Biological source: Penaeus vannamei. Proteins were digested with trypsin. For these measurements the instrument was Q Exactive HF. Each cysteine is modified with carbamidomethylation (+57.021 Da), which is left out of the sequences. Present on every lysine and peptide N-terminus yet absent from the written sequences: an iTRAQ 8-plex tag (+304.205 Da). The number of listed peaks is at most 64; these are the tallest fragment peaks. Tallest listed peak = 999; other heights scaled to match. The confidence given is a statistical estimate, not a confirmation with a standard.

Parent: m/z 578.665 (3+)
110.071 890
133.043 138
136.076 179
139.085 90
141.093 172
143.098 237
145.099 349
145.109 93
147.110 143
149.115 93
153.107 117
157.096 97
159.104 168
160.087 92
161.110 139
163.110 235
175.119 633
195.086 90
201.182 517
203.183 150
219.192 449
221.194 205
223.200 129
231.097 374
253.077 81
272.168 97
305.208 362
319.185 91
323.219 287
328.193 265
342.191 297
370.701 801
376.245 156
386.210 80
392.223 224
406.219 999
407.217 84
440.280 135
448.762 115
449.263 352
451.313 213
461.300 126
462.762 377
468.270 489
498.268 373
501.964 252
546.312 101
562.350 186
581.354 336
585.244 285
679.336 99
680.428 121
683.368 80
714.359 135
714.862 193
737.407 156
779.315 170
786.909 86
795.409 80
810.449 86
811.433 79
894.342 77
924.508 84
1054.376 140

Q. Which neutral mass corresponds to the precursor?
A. 1732.973 Da, from (m/z − 1.00728) × 3.

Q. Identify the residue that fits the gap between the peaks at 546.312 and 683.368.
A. Difference 137.056, in line with histidine (H) (residue mass 137.059).

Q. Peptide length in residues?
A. Length: 11 residues.

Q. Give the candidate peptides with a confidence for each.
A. SGPHGALFKPD (0.98)

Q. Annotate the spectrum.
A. b6++ 406.219 | imm(H) 110.071 | b5++ 370.701 | b7++ 462.762 | y2 231.097 | cleaved tag 305.208 | b2 449.263 | b4++ 342.191 | b3 546.312 | b7 924.508 | b4 683.368 | b6 811.433